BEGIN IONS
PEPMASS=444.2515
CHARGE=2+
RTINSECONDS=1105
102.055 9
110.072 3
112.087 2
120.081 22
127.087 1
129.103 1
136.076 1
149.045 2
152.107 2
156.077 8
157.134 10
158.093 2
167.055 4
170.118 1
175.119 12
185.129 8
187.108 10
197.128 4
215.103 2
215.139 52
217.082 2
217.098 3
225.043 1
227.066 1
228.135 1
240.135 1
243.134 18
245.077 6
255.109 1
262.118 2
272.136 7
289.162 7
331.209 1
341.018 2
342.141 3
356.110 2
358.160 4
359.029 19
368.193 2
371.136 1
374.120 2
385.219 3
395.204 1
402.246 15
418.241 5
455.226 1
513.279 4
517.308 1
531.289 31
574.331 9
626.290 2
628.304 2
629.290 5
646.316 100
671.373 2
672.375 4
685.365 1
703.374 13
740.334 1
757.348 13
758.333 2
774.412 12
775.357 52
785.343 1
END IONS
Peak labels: {"imm. E": 102.055, "imm. R-NH3": 112.087, "a2": 157.134, "y1-NH3": 158.093, "y1": 175.119, "b2": 185.129, "y3": 331.209, "y4": 418.241, "y5": 517.308, "y6": 574.331, "y7-H2O": 685.365, "y7": 703.374, "y8": 774.412}
Putative peptide: IAEGVSGVR
Reliability: probable
Modifications: none | Chemical formula: C37H66N12O13 | Explained intensity: 16% | Bonds covered: 7 of 8 | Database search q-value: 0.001 | From protein: Medium/long-chain-fatty-acid--[acyl-carrier-protein] ligase FadD10 (fadD10, P9WQ55) | Precursor neutral mass: 886.488 Da

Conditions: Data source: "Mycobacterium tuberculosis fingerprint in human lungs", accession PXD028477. The study's record names Homo sapiens and Mycobacterium tuberculosis H37Rv. Proof-of-concept study testing whether pulmonary tuberculosis can be diagnosed from exhaled breath condensate (EBC) by detecting Mycobacterium tuberculosis lipids, lipoarabinomannan and proteins. Label-free proteomics compared individual EBCs from smear-positive adult TB patients and culture- or smear-positive children with healthy adults, healthy children and adults with bacterial pneumonia, and followed some children during anti-TB treatment. Experimental condition: material: exhaled breath condensate; extract: total protein, trypsin digest. The proteins had been digested by trypsin. The instrument used was Q Exactive HF-X.